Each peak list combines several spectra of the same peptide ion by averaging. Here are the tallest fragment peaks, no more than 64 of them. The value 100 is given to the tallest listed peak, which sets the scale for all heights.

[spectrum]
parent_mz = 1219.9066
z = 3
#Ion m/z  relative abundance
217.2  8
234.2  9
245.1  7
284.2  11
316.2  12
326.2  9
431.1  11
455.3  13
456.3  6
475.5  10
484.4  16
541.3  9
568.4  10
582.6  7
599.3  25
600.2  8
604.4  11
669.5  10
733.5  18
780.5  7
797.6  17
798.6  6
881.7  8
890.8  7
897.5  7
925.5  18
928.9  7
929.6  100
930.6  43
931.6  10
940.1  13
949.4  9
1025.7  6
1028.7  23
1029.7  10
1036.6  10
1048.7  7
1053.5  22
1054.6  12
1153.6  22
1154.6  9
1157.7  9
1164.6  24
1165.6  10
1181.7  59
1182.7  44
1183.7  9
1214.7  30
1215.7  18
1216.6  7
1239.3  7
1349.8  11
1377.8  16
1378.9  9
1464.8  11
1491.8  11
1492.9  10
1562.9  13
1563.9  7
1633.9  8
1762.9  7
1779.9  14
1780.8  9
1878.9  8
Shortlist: {"QRQQQQQQQPADAEDPFAAN[Deamidated]YGEVPVEEIQSK": 0.95}
Mods: deamidation on N20
Calculated monoisotopic mass: 3656.6979 Da
Bonds covered: 17 of 31
Residues whose order the peaks leave open: Q1-Q4, P10-A11, A13-D15, P16-N20, P25-V26, I29-Q30, S31-K32
Annotation:
217.2	y2-NH3
234.2	y2
475.5	y4
541.3	b4
604.4	y5
669.5	b5
733.5	y6
780.5	b6-NH3
797.6	b6
798.6	b6 isotope
890.8	b15++
897.5	a7
925.5	b7
929.6	y8
930.6	y8 isotope
940.1	y17++
1025.7	a8
1028.7	y9
1029.7	y9 isotope
1036.6	b8-NH3
1153.6	a9
1157.7	y10
1164.6	b9-NH3
1165.6	b9-NH3 isotope
1181.7	b9
1182.7	b9 isotope
1214.7	y11
1215.7	y11 isotope
1239.3	y23++
1349.8	b11
1377.8	y12
1378.9	y12 isotope
1464.8	b12
1762.9	b15-NH3
1779.9	b15
1780.8	b15 isotope
1878.9	y17

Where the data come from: Sample species: Zea mays. Fragmentation technique: HCD. Fragment tolerance: 0.5 m/z.